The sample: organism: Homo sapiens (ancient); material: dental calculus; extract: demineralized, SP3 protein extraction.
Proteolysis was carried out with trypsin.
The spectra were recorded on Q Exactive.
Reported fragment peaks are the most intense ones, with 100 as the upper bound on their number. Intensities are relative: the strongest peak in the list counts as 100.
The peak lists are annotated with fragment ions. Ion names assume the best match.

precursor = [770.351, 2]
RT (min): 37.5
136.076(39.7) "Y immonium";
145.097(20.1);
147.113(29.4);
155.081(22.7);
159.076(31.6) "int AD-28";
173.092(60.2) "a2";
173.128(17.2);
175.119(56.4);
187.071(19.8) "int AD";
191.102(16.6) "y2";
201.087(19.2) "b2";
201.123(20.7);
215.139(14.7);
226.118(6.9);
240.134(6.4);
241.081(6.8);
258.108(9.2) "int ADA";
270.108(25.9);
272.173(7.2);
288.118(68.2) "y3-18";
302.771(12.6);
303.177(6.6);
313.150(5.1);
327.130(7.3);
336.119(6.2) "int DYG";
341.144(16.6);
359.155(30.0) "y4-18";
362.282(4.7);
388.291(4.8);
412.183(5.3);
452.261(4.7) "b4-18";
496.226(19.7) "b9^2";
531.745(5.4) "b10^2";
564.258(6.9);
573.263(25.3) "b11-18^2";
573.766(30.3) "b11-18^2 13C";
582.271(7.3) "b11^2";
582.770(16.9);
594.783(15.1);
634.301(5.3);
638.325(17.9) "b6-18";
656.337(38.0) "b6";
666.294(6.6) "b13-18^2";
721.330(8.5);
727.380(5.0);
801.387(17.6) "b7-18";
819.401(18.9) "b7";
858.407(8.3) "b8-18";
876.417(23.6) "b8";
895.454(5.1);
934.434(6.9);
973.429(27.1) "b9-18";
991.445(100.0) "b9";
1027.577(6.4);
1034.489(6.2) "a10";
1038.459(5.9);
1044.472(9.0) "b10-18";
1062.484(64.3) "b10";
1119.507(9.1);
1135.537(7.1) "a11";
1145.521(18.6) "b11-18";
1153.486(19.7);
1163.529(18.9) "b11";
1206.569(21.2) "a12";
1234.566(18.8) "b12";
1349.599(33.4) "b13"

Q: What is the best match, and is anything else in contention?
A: EALRADYGDATADAT (firm, 99%)